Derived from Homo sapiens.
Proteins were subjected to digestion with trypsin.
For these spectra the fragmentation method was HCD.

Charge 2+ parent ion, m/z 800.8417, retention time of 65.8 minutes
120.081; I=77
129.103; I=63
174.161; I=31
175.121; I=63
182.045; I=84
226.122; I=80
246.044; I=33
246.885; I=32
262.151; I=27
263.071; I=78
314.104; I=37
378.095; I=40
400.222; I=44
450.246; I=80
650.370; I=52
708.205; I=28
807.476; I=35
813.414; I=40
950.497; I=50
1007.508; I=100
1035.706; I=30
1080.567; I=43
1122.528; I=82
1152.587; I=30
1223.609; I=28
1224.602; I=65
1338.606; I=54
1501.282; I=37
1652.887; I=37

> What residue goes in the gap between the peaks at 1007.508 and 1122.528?
The peaks are 115.020 apart, matching aspartate (D) with residue mass 115.027.

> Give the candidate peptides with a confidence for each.
DM[+15.9949]DTDGGGWTVFQR 99%

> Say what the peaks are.
120.081 = Imm-F | 175.121 = y1 | 263.071 = b2 | 378.095 = b3 | 450.246 = y3 | 650.370 = y5 | 708.205 = b7 | 950.497 = y8 | 1007.508 = y9 | 1122.528 = y10 | 1338.606 = y12

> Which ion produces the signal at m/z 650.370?
The ion y5 accounts for m/z 650.370: the last 5 residues (TVFQR), charge 1+.